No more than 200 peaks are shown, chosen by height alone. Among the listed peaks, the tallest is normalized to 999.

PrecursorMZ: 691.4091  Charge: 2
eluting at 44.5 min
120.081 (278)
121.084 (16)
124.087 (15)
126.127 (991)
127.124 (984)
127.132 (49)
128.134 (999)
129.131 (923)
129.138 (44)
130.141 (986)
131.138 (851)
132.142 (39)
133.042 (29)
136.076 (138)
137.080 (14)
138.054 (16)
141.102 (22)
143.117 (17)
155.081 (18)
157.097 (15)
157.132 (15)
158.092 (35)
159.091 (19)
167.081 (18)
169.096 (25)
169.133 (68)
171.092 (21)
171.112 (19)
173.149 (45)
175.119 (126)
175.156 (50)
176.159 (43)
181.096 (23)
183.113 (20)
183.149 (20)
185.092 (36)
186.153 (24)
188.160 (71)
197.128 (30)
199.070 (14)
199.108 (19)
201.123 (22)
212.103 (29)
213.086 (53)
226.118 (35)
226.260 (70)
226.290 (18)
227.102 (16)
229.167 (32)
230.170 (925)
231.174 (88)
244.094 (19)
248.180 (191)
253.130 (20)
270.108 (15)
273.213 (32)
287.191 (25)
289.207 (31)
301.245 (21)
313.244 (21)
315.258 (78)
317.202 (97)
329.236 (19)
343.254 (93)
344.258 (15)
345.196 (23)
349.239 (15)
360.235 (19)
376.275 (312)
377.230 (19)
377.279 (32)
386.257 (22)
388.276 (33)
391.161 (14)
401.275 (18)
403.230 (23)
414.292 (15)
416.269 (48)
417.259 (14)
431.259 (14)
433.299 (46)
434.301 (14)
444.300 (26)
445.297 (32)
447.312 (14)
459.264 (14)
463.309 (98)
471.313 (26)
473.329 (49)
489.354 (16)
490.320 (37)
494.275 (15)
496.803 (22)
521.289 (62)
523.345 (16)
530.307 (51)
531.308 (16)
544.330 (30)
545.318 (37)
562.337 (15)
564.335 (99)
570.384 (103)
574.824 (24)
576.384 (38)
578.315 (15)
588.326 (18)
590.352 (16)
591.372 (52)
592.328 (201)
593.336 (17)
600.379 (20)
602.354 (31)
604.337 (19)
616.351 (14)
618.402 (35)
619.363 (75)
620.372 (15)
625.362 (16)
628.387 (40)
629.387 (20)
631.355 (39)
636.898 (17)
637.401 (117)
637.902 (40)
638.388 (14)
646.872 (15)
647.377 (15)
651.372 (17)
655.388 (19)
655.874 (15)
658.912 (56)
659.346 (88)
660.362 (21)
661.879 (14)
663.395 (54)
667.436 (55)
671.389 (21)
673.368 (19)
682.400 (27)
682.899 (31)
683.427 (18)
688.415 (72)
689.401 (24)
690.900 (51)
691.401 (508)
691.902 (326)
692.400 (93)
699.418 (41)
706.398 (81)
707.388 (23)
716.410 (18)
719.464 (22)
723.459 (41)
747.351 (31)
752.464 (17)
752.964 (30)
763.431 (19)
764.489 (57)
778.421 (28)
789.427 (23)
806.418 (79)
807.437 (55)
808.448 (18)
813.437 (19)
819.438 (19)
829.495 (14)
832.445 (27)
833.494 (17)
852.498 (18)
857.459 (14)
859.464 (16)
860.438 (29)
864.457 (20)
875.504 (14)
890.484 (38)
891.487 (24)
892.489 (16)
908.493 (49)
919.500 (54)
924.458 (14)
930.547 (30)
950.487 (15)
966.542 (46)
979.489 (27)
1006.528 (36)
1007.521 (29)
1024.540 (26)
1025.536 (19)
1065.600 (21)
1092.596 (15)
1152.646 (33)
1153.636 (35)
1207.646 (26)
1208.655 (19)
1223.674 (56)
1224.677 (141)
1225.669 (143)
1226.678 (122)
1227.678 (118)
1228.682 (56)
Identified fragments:
| m/z | ion |
|---|---|
| 376.275 | y(1) |
| 463.309 | y(2) |
| 576.384 | y(3) |
| 723.459 | y(4) |
| 852.498 | y(5) |
| 966.542 | y(6) |
| 1065.600 | y(7) |
| 317.202 | b(1) |
| 416.269 | b(2) |
| 530.307 | b(3) |
| 659.346 | b(4) |
| 806.418 | b(5) |
| 919.500 | b(6) |
| 1006.528 | b(7) |
| 445.297 | y(2)-H2O |
| 289.207 | a(1) |
| 388.276 | a(2) |
| 631.355 | a(4) |
| 778.421 | a(5) |
| 682.400 | p-H2O++ |
| 682.899 | p-NH3++ |
| 691.401 | p++ |
| 391.161 | int. NEF |
| 120.081 | immonium F |
| 230.170 | intact tag |
| 126.127 | reporter ion |
| 127.124 | reporter ion |
| 127.132 | reporter ion |
| 128.134 | reporter ion |
| 129.131 | reporter ion |
| 129.138 | reporter ion |
| 130.141 | reporter ion |
| 131.138 | reporter ion |
| 121.084 | immonium F M+1 |
| 132.142 | reporter ion M+1 |
| 231.174 | intact tag M+1 |
| 377.279 | y(1) M+1 |
| 531.308 | b(3) M+1 |
| 691.902 | p++ M+1 |
| 692.400 | p++ M+2 |
Shortlist:
#1 [TMT6plex]-SVNEFLSK[TMT6plex] | 99%
Calculated mass: 1380.8019 Da | Precursor error: +1.3 ppm | Cleavages seen: 7 of 7 | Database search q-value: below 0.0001 | Protein: DnaJ homolog subfamily C member 14 (DNAJC14, Q6Y2X3) | Residues: 516-523 | Organism: Homo sapiens | Neutral mass: 1380.804 Da

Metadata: The sample was taken from Homo sapiens. Recorded for this sample: strain: SaOS-2; material: osteosarcoma cells; tmt mix: MST4 overexpression and empty vector control, three replicates each. The sample was digested using trypsin. Which instrument and fragmentation? Orbitrap Fusion and HCD.